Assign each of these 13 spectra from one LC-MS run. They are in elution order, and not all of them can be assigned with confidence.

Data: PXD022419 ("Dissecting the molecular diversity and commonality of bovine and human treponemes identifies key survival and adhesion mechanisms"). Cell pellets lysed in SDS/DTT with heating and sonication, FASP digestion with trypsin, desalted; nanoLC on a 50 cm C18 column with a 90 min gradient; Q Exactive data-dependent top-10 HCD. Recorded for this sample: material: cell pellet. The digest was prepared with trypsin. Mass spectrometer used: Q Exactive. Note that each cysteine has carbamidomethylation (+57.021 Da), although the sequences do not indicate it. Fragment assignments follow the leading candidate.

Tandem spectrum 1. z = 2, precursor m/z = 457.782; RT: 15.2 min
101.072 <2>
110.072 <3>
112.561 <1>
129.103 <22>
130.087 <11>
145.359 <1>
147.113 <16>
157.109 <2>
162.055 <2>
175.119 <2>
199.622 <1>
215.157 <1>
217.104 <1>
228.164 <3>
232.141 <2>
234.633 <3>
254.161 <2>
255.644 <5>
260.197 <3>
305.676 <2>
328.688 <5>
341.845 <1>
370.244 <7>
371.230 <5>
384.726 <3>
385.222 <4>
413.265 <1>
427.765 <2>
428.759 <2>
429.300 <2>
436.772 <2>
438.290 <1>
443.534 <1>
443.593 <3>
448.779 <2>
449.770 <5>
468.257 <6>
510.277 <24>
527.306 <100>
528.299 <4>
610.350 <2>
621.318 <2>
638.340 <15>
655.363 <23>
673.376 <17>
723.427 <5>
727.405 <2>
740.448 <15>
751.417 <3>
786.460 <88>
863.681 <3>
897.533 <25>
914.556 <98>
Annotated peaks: no assignments
Top hit: unknown

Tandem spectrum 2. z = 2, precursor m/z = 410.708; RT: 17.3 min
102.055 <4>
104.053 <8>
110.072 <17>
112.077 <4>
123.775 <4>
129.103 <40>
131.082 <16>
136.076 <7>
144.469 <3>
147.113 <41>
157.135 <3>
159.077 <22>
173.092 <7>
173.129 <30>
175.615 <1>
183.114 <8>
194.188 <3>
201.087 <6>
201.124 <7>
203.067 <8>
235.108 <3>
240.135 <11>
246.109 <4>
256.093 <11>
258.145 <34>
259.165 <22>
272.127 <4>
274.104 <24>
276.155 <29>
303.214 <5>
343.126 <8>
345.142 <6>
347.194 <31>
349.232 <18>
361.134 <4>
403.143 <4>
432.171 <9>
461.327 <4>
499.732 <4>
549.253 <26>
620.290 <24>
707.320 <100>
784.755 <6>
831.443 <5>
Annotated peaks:
* 102.06 = immonium E
* 129.10 = y1-H2O
* 131.08 = int(SA-CO)
* 147.11 = y1
* 159.08 = int(SA)
* 173.09 = int(AE-CO)
* 173.13 = a2
* 183.11 = b2-H2O
* 201.09 = int(AE)
* 201.12 = b2
* 203.07 = int(SD)
* 246.11 = int(SAS)
* 256.09 = int(ASD-H2O)
* 258.15 = y2-H2O
* 274.10 = int(ASD)
* 276.16 = y2
* 345.14 = int(ASDA)
* 347.19 = y3
* 361.13 = int(SASD)
* 549.25 = y5
* 620.29 = y6
* 707.32 = y7
Top hit: ISASDAEK (high, 95%)
Molecular formula: C33H57N9O15
Calculated mass: 819.3974 Da

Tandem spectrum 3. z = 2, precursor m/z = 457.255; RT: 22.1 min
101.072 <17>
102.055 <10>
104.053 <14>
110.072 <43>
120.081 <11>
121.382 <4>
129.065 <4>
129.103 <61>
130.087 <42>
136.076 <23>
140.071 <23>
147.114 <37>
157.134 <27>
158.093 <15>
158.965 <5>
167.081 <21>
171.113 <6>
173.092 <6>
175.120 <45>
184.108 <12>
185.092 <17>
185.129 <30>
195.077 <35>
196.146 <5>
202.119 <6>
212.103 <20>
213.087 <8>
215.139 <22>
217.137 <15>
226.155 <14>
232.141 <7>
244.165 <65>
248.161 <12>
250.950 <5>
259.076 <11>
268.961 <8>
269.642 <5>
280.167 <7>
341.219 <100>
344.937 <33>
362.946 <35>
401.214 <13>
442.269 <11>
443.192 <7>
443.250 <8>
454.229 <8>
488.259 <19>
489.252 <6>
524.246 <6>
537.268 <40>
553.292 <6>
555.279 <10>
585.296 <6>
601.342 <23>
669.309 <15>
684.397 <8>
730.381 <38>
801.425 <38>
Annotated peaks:
* 101.07 = a1
* 102.06 = immonium E
* 129.10 = y1-H2O
* 130.09 = y1-NH3
* 147.11 = y1
* 202.12 = a2
* 212.10 = b2-H2O
* 213.09 = b2-NH3
* 226.16 = y2-H2O
* 244.17 = y2
* 341.22 = y3
* 442.27 = y4
* 454.23 = b4-H2O
* 555.28 = b5-H2O
* 684.40 = y6
Top hit: QTLETPPK (high, 95%)
Molecular formula: C40H68N10O14
Calculated mass: 912.4916 Da

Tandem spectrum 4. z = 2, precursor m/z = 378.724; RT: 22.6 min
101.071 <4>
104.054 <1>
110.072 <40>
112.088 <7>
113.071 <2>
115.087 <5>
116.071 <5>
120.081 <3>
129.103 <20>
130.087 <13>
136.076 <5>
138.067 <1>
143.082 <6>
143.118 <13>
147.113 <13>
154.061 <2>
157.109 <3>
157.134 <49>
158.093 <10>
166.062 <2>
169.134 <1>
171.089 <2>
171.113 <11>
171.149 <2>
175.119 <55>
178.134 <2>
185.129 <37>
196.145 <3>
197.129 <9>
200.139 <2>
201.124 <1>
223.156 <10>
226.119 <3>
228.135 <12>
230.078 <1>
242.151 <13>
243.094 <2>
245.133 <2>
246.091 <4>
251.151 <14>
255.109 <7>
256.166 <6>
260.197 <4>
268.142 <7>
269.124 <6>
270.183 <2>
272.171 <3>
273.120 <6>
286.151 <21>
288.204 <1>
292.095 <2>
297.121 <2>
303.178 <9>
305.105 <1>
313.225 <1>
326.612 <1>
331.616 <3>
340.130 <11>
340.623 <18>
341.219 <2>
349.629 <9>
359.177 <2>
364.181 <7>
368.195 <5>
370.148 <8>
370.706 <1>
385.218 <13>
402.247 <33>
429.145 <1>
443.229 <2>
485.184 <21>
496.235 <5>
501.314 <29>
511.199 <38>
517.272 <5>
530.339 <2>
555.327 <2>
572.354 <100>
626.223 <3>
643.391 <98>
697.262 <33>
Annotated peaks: no assignments
Top hit: no confident match
Some peaks fit a peptide that may have been co-isolated: IAAVVQR, 2+, precursor 378.74. Ions: y1 175.12, b2 185.13, b3 256.17, y2 303.18, y3 402.25, y4 501.31, y5 572.35, y6 643.39

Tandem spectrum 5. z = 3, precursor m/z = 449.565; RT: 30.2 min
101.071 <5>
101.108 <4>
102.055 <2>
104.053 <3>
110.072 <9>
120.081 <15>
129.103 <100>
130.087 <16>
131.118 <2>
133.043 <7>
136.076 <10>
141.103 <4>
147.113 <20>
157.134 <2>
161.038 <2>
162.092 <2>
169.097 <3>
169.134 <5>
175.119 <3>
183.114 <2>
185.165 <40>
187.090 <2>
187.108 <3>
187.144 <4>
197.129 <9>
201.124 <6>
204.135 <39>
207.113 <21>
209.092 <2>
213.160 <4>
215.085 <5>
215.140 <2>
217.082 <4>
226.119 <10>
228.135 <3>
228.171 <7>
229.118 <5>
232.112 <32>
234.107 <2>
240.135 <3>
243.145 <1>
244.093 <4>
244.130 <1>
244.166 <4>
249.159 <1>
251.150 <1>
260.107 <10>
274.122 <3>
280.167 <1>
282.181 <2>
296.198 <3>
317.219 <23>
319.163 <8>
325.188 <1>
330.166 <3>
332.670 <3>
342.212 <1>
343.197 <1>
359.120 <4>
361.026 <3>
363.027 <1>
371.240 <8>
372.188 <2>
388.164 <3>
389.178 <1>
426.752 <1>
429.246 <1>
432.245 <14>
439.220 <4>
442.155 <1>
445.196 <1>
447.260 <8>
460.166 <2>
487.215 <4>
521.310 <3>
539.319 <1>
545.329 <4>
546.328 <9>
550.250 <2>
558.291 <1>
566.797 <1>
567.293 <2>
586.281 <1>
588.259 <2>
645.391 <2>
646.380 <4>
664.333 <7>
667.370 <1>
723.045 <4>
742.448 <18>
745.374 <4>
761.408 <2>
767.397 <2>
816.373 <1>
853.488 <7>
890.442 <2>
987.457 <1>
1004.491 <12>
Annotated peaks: no assignments
Top hit: unidentified
Some peaks fit a peptide that may have been co-isolated: IVKNEDTLDLGK, 3+, precursor 448.92. Ions: y1 147.11, y2 204.14, b2 213.16, y3 317.22, y4 432.25, y5 545.33, y6 646.38, y7 761.41, y8 890.44, y9 1004.49

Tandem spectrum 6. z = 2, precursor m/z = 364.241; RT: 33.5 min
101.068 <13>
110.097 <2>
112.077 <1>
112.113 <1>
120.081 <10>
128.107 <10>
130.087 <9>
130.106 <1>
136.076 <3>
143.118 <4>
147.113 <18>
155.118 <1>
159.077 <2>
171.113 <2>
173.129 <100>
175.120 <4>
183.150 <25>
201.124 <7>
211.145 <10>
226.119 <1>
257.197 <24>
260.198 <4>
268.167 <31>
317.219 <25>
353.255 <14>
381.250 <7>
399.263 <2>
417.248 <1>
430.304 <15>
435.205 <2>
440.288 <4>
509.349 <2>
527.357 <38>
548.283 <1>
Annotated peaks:
* 130.09 = y1-NH3
* 143.12 = int(IG-CO)
* 147.11 = y1
* 171.11 = int(IG)
* 173.13 = a2
* 183.15 = int(PI-CO)
* 201.12 = b2
* 211.15 = int(PI)
* 260.20 = y2
* 268.17 = int(PIG)
* 317.22 = y3
* 381.25 = int(PIGL)
* 430.30 = y4
* 527.36 = y5
Top hit: TVPIGLK (high, 85%) or another sequence or form (very low, 15%)
Molecular formula: C34H62N8O9
Calculated mass: 726.4640 Da

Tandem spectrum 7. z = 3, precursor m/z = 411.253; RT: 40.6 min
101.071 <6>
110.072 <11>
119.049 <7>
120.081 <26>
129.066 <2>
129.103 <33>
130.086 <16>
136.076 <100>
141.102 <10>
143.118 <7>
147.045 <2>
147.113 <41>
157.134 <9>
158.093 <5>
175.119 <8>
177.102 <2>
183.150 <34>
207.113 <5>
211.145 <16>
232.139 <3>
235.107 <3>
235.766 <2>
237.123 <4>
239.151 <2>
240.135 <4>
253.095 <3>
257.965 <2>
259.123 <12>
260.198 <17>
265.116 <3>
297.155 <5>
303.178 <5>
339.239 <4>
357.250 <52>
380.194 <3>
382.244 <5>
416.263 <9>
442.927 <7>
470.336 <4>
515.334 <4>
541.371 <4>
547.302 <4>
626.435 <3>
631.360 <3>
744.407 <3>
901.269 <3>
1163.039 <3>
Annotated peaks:
* 101.07 = a1
* 129.10 = y1-H2O
* 130.09 = y1-NH3
* 136.08 = immonium Y
* 147.11 = y1
* 183.15 = int(IP-CO)
* 207.11 = int(YA-CO)
* 211.15 = int(IP)
* 235.11 = int(YA)
* 237.12 = int(TY-CO)
* 239.15 = b2-H2O
* 240.14 = b2-NH3
* 260.20 = y2
* 265.12 = int(TY)
* 297.16 = b3-NH3
* 339.24 = y3-H2O
* 357.25 = y3
* 470.34 = y4
* 541.37 = y5
* 744.41 = b7-H2O
Top hit: QKGLTYAIPLK (very high, 98%)
Molecular formula: C58H98N14O15
Calculated mass: 1230.7336 Da

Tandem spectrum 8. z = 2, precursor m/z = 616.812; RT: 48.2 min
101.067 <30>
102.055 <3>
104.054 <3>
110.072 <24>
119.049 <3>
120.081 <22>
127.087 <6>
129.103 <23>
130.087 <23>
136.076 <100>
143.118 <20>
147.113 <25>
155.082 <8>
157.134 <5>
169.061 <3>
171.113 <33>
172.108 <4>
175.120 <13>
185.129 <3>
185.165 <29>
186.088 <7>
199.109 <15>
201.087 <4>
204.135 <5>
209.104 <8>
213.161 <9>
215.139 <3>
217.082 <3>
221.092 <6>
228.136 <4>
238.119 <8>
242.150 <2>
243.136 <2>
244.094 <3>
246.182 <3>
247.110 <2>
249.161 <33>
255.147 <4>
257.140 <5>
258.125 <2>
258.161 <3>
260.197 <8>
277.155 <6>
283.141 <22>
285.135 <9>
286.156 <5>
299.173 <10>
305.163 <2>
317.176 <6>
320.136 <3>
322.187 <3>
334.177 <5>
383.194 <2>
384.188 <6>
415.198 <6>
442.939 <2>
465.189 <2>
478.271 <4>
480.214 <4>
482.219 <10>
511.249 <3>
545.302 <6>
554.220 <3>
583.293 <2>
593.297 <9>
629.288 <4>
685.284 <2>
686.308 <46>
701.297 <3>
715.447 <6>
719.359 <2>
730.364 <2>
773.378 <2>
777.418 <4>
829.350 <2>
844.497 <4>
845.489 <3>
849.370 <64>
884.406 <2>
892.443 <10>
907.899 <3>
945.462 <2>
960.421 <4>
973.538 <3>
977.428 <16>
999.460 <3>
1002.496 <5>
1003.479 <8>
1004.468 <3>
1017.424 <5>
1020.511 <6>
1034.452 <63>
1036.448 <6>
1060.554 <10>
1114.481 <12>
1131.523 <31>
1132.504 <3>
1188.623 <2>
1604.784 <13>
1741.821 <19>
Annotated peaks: no assignments
Top hit: none found
Some peaks fit a peptide that may have been co-isolated: TPGQYGFCFR, 2+, precursor 616.78. Ions: y1 175.12, b2 199.11, y2 322.19, b4 384.19, y3 482.22, y4 629.29, y5 686.31, y6 849.37, y7 977.43, y8 1034.45

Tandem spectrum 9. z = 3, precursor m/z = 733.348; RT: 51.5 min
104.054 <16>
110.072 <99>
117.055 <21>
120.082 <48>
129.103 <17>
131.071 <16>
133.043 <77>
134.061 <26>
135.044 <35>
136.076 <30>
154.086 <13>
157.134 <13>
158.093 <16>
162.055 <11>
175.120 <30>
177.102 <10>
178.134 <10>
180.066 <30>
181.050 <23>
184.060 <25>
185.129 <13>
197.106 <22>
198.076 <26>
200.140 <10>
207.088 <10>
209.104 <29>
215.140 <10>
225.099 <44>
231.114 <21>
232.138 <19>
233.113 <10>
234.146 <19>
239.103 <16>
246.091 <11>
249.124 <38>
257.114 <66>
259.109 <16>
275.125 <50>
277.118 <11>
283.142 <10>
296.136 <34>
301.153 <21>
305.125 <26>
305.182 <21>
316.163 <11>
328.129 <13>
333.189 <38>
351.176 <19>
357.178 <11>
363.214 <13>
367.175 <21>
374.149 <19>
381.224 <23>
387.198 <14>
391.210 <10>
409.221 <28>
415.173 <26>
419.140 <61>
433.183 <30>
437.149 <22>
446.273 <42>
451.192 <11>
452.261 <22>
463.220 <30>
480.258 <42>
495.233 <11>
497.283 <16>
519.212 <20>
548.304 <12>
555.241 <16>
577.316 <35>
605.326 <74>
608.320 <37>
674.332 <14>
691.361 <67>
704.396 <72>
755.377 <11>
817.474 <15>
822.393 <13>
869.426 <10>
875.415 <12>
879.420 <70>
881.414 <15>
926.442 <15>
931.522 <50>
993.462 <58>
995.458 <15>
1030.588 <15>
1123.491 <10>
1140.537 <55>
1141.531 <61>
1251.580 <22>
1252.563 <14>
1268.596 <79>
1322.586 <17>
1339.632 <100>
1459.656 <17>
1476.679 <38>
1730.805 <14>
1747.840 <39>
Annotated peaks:
* 110.07 = immonium H
* 120.08 = immonium F
* 158.09 = y1-NH3
* 175.12 = y1
* 391.21 = y3-H2O
* 409.22 = y3
* 822.39 = y6
* 879.42 = y7
* 993.46 = y9
Top hit: EPEALFFEIEGGGEHFSFR (low, 60%) or another sequence or form (low, 40%)
Likely co-fragmented peptide: EFCVNIVGGSVASK, 2+, precursor 733.87. Ions: y2 234.15, b2 277.12, y3 305.18, b3 437.15, y6 548.30, y7 605.33, y8 704.40, y10 931.52, y11 1030.59

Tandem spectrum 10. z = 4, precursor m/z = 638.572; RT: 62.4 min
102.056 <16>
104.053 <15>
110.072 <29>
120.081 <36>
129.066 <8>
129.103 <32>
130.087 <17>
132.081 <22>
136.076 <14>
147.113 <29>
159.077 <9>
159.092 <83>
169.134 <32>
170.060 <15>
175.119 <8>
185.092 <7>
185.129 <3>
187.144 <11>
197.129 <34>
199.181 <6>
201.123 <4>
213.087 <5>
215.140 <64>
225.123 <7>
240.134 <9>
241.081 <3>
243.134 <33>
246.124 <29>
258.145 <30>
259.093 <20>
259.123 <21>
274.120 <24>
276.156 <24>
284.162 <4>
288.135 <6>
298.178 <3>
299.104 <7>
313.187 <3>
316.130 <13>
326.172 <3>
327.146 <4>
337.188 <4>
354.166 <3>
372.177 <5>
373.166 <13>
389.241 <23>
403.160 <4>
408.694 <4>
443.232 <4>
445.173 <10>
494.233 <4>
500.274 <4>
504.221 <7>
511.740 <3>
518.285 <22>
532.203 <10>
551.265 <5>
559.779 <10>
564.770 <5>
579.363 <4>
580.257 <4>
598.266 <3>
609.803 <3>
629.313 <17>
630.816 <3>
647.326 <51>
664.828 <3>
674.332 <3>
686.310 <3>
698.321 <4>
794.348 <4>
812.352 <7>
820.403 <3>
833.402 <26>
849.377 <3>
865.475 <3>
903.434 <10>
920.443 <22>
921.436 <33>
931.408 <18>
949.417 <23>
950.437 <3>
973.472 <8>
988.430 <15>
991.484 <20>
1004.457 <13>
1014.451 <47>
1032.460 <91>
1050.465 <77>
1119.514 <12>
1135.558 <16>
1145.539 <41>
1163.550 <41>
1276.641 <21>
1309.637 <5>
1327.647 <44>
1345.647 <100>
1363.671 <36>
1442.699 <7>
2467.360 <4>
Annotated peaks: no assignments
Top hit: no confident match
Some peaks fit a peptide that may have been co-isolated: EIMSHVDHTLLSPVASWEEIEK, 4+, precursor 638.32. Ions: y1 147.11, b2 243.13, y2 276.16, y3 389.24, y4 518.29, b5 598.27, y5 647.33, y6 833.40, b8 949.42, b9 1050.47, b10 1163.55, b11 1276.64, b12 1363.67

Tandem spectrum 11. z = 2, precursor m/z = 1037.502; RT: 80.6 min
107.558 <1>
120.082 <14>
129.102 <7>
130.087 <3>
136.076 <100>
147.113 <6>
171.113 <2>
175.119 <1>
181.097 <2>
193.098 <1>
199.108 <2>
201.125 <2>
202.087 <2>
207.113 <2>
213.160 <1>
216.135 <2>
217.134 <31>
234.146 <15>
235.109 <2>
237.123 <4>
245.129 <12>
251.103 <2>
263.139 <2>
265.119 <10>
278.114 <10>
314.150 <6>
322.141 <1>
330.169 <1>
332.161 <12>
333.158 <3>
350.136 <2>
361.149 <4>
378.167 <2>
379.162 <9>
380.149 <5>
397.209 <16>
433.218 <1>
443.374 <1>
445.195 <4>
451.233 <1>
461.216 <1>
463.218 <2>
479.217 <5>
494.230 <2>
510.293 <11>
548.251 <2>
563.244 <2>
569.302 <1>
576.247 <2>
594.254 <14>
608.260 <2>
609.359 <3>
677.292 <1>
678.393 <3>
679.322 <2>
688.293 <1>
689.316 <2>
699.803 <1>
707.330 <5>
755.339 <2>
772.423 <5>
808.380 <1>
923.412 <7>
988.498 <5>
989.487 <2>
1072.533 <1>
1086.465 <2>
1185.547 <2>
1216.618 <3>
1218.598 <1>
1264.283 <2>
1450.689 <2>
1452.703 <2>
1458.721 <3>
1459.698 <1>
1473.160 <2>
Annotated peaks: no assignments
Top hit: unassigned

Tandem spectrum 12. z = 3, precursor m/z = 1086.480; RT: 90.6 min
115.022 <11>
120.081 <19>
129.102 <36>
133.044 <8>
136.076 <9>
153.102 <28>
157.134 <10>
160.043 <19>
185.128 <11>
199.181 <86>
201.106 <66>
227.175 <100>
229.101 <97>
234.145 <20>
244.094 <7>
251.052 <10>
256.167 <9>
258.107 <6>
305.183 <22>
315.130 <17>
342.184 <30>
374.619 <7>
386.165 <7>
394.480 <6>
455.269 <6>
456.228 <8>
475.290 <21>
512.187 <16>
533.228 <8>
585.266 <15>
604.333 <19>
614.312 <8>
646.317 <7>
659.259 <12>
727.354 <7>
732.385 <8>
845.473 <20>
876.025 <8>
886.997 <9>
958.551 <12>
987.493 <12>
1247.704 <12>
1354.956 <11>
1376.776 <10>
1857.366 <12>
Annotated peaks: no assignments
Top hit: unknown
Some peaks fit a peptide that may have been co-isolated: ILIPMINEAAFILQEGIASK, 2+, precursor 1086.11. Ions: b2 227.18, y2 234.15, y3 305.18, y5 475.29, y6 604.33, y7 732.39, y8 845.47, y9 958.55, y12 1247.70

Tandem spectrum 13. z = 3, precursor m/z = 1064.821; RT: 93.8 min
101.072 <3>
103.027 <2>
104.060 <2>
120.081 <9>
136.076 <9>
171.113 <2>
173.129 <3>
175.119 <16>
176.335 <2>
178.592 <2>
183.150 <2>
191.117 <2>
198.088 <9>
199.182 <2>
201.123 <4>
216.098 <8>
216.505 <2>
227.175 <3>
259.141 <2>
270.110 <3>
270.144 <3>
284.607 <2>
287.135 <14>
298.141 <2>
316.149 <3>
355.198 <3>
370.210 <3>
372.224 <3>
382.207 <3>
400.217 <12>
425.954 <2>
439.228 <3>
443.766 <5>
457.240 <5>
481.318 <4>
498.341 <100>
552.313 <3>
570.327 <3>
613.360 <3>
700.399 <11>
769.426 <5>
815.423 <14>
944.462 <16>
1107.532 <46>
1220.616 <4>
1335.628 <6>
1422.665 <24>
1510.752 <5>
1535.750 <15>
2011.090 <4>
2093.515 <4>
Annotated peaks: no assignments
Top hit: none found